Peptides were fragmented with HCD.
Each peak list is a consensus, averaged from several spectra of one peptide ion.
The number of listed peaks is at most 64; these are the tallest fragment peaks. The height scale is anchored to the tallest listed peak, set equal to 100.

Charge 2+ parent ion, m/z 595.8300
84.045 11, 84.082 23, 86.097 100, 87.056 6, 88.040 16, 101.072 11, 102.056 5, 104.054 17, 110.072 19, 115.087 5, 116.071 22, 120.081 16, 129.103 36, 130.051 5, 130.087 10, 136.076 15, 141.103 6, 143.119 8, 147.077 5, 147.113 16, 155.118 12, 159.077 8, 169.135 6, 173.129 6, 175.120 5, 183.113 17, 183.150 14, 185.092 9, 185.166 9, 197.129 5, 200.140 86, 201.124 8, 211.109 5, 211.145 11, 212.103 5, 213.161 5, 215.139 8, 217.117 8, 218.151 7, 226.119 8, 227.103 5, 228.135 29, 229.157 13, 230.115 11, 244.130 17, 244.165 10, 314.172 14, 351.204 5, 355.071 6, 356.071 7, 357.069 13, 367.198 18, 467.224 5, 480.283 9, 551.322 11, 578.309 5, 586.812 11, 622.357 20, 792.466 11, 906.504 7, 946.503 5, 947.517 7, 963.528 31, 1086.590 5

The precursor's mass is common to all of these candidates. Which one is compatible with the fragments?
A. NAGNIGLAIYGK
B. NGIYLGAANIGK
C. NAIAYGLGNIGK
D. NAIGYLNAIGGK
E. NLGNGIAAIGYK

E, peptide NLGNGIAAIGYK. b and y ions matched to peaks: 4 for A, 2 for B, 1 for C, 1 for D and 9 for E.

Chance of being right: 0.99
Fragment assignments: 84.082 is imm. K-NH3, 86.097 is imm. L/I, 87.056 is a1, 129.103 is y1-H2O, 130.087 is y1-NH3, 136.076 is imm. Y, 147.113 is y1, 200.140 is a2, 211.109 is b2-NH3, 228.135 is b2, 367.198 is y3, 480.283 is y4, 551.322 is y5, 622.357 is y6, 792.466 is y8, 906.504 is y9, 946.503 is y10-NH3, 963.528 is y10